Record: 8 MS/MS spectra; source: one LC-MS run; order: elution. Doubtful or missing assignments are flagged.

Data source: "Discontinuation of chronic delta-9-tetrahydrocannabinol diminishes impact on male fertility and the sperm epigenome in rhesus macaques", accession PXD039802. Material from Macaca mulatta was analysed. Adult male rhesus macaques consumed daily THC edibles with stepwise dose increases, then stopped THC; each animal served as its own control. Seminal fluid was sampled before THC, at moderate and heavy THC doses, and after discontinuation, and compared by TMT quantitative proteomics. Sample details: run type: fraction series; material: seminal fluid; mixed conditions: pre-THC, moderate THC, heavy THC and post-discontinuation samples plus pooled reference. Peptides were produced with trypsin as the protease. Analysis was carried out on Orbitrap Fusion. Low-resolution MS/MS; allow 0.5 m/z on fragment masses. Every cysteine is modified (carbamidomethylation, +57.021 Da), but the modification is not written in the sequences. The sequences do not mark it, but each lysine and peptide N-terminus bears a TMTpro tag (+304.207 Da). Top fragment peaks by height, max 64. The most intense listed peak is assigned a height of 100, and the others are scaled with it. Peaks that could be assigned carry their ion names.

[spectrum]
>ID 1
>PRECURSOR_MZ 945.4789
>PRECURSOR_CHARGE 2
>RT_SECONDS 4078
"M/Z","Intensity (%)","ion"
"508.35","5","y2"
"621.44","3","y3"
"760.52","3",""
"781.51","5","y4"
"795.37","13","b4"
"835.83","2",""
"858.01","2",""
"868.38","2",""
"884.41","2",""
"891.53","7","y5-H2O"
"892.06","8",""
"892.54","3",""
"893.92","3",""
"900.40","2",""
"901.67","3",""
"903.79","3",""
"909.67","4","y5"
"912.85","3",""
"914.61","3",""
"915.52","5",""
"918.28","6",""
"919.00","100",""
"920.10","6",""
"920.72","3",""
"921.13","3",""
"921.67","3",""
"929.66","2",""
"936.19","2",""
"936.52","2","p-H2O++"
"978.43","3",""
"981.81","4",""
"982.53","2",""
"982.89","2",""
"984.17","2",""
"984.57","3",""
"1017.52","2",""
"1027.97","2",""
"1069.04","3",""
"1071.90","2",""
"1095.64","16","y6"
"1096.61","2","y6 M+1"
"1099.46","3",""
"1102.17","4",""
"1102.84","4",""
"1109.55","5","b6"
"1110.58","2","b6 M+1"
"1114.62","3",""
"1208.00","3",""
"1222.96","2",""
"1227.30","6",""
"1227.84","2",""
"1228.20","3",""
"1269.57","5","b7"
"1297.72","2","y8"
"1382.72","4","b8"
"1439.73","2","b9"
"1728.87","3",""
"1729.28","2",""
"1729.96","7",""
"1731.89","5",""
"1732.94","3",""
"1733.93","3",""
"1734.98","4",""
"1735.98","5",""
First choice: CQSDWQCLGK (high, 99%)
PTMs: only the fixed ones | Intensity explained: 23% | Bond coverage: 7 of 9 | Cleavage: one end was not made by the enzyme | Order not shown by the fragments: C1-Q2, S3-D4

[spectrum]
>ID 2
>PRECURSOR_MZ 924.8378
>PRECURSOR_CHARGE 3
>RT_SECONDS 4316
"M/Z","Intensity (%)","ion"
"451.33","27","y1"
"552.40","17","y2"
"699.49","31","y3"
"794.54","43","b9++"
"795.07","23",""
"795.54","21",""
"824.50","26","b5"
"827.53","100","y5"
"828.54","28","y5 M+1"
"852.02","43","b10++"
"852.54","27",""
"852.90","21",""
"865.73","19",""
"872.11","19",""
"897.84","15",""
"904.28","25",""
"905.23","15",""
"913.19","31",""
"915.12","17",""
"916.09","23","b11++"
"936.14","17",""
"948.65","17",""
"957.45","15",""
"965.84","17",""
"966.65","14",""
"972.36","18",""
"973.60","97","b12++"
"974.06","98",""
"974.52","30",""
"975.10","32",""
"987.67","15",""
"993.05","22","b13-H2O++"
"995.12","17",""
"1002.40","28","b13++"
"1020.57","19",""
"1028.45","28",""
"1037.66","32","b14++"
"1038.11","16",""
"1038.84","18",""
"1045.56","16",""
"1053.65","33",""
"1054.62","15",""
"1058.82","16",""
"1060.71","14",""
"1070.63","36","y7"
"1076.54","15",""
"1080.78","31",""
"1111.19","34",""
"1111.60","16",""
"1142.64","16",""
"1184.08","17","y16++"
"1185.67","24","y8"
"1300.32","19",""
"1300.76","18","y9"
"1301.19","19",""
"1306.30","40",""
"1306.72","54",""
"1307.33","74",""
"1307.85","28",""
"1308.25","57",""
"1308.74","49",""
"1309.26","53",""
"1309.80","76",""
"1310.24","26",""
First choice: TFTAVSEKDDQDGAFTK (high, 99%)
PTMs: only the fixed ones | Intensity explained: 32% | Bond coverage: 11 of 16 | Cleavage: one end was not made by the enzyme | Order not shown by the fragments: F2-V5, S6-K8

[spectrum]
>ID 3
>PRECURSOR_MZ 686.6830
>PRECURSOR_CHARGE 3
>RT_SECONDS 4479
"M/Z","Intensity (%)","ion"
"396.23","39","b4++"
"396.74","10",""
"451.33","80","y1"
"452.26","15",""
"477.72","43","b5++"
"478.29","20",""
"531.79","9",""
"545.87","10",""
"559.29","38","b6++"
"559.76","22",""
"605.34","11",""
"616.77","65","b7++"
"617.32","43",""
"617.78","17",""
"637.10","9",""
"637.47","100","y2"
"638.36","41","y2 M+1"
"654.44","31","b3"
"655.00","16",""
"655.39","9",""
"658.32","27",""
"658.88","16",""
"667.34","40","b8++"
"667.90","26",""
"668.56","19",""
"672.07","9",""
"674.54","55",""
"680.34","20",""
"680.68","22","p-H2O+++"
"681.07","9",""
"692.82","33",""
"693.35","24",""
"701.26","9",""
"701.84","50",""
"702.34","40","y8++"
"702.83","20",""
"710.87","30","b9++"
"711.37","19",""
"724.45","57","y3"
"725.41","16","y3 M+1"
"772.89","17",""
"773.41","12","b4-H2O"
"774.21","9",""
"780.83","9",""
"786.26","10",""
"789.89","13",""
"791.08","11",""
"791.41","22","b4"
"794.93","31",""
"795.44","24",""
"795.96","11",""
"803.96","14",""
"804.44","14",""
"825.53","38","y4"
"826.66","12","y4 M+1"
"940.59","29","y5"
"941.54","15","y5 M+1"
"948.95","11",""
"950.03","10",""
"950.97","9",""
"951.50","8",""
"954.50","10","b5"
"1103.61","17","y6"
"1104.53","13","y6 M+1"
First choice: FSDHYYDTSWK via the M+1 peak (high, 99%)
PTMs: only the fixed ones | Intensity explained: 53% | Bond coverage: 8 of 10 | Order not shown by the fragments: F1-D3

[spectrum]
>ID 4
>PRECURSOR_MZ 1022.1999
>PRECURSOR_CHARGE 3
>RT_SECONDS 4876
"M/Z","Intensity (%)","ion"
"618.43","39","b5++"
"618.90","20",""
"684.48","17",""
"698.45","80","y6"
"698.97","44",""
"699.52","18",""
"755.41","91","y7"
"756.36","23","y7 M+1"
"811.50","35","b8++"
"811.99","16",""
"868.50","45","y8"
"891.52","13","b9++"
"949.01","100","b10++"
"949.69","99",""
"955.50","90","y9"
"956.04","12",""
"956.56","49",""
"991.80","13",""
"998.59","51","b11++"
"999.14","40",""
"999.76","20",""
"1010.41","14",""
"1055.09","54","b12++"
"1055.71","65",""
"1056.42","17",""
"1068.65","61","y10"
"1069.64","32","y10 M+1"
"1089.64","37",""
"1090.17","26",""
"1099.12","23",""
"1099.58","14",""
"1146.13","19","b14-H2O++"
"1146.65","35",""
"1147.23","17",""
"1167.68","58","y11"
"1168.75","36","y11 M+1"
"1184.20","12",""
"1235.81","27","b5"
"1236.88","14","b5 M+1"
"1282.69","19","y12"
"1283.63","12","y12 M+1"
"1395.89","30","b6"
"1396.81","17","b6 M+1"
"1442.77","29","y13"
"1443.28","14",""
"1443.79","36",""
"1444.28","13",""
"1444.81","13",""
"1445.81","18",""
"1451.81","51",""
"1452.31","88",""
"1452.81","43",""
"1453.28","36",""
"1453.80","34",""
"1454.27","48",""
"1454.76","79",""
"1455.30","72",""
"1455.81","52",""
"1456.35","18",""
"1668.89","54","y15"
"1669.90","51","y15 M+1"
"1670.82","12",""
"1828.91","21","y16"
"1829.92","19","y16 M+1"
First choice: LKQQECPECDVLSLGTYTASR via the M+1 peak (fairly high, 90%)
PTMs: only the fixed ones | Intensity explained: 48% | Bond coverage: 10 of 20 | Order not shown by the fragments: L1-E5, P7-E8, T16-R21

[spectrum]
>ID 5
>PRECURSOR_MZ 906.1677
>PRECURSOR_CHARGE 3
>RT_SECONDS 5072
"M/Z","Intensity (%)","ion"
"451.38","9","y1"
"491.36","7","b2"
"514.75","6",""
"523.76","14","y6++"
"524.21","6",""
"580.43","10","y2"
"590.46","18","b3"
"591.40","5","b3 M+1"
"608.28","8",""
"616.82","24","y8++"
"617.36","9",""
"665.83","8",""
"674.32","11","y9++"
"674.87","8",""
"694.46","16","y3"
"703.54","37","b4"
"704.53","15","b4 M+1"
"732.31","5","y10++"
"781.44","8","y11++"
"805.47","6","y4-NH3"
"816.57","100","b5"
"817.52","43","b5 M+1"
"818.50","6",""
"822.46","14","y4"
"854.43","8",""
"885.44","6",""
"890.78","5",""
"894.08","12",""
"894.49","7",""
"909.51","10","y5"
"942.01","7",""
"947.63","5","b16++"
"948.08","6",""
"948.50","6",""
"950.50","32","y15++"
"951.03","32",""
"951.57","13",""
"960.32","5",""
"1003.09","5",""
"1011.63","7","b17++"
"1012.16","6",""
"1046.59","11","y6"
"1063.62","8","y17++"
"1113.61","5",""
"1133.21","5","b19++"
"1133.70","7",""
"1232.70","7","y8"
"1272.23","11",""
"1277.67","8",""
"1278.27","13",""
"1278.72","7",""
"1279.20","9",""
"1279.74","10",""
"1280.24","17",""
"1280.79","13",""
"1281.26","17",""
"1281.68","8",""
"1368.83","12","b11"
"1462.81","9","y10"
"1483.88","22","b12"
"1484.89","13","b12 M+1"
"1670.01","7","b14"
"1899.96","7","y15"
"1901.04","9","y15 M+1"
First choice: SVVLIPLGAVDDGEHSQNEK via the M+1 peak (high, 99%)
PTMs: only the fixed ones | Intensity explained: 63% | Bond coverage: 14 of 19 | Order not shown by the fragments: S1-V2, P6-A9, G13-E14

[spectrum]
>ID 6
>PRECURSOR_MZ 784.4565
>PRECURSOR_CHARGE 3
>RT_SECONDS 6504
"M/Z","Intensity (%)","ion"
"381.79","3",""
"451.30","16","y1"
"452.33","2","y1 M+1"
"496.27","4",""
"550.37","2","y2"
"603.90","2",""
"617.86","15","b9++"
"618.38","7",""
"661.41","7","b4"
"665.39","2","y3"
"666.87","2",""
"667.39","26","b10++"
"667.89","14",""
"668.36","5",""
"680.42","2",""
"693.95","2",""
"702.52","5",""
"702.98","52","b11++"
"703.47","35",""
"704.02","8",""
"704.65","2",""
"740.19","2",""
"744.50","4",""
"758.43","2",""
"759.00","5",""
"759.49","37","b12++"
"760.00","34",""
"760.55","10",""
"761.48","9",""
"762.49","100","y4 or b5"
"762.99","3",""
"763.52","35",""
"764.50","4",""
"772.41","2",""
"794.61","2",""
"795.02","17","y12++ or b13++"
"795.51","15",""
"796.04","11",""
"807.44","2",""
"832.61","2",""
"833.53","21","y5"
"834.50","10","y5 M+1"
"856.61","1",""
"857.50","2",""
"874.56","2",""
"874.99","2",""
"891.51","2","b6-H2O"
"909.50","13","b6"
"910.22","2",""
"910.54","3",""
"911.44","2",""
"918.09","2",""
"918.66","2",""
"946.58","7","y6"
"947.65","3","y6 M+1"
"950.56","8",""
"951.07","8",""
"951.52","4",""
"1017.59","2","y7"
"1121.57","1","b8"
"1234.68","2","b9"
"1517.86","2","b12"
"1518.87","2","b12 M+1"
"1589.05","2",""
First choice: EAGVTFPDIVAIAPDVK via the M+1 peak (high, 99%)
PTMs: only the fixed ones | Intensity explained: 56% | Bond coverage: 10 of 16 | Order not shown by the fragments: E1-V4, T5-F6, P7-D8, A13-P14

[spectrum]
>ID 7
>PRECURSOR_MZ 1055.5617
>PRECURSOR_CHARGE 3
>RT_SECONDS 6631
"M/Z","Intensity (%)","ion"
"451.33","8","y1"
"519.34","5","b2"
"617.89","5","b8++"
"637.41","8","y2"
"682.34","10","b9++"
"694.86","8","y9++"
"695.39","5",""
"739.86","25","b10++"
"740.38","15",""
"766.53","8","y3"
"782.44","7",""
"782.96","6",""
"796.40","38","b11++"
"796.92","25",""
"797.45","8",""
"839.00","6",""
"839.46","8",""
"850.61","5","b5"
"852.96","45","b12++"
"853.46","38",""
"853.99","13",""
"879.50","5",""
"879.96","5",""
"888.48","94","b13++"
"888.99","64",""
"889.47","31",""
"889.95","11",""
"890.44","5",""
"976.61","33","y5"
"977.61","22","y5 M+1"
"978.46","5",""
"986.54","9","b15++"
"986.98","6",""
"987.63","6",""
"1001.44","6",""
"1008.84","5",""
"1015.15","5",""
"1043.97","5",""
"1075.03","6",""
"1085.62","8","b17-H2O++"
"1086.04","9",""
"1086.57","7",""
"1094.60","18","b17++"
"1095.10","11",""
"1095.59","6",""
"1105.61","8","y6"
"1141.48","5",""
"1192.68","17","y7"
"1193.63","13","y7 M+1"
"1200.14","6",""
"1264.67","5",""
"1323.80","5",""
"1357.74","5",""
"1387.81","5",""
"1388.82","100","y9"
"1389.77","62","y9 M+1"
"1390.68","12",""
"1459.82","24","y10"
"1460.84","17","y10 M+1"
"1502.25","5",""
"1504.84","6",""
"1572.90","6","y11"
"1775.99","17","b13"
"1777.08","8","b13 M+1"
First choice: VDFALSCHEDLLAPVSEPIEWK via the M+1 peak (high, 99%)
PTMs: only the fixed ones | Intensity explained: 62% | Bond coverage: 14 of 21 | Order not shown by the fragments: V1-D2, F3-L5, S6-H8, P14-V15, P18-I19

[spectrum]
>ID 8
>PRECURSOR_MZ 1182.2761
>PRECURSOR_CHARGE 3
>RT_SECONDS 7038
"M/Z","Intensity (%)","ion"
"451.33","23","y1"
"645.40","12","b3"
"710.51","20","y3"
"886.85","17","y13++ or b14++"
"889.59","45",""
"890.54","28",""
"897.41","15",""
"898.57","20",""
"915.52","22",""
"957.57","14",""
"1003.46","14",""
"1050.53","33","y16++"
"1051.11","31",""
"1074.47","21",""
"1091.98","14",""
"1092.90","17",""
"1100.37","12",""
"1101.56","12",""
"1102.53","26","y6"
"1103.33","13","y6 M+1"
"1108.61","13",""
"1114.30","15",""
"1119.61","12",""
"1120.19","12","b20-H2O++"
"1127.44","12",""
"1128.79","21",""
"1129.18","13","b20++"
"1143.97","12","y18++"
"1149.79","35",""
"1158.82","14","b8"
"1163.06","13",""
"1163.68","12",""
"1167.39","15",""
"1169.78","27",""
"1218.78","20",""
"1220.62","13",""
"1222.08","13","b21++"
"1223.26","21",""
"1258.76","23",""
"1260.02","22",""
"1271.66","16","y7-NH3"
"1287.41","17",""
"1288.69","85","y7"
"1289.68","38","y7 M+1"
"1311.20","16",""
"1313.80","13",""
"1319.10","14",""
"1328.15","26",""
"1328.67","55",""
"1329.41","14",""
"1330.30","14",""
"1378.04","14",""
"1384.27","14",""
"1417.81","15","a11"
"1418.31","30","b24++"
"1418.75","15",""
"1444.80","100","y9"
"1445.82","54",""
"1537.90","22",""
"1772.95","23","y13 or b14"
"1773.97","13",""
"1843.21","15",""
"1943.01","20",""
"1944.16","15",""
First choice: QLVGIDLN[Deamidated]TGEPMVAADAGVWDNYCVK (low, 60%); alternatively QLVGIDLNTGEPMVAADAGVWDN[Deamidated]YCVK (very low, 15%); alternatively Q[Deamidated]LVGIDLNTGEPMVAADAGVWDNYCVK (very low, 15%)